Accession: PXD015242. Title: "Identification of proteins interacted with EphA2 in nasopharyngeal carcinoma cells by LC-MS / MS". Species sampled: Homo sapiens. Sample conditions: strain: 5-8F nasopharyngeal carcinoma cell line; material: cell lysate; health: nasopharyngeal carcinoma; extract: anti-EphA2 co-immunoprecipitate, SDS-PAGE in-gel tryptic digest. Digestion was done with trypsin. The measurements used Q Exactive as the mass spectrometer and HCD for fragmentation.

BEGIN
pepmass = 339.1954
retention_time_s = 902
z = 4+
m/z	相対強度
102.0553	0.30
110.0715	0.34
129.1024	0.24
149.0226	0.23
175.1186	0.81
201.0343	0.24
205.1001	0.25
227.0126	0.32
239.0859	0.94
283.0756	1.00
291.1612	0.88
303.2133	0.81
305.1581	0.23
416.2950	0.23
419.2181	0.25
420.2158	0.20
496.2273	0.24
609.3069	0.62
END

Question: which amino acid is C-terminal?
Arginine (R).

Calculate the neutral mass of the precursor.
1352.752 Da, obtained as 4 × (m/z − 1.00728).

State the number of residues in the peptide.
The peptide is 11 residues long.

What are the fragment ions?
102.0553 [imm(E)]; 110.0715 [imm(H)]; 175.1186 [y1]; 205.1001 [b3++]; 303.2133 [y2]; 305.1581 [b5++]; 416.2950 [y3]; 419.2181 [b7++]; 496.2273 [b4]; 609.3069 [b5]

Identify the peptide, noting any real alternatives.
HRDSIVETLKR, very high

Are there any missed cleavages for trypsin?
Uncut after R2 and K10; total 2.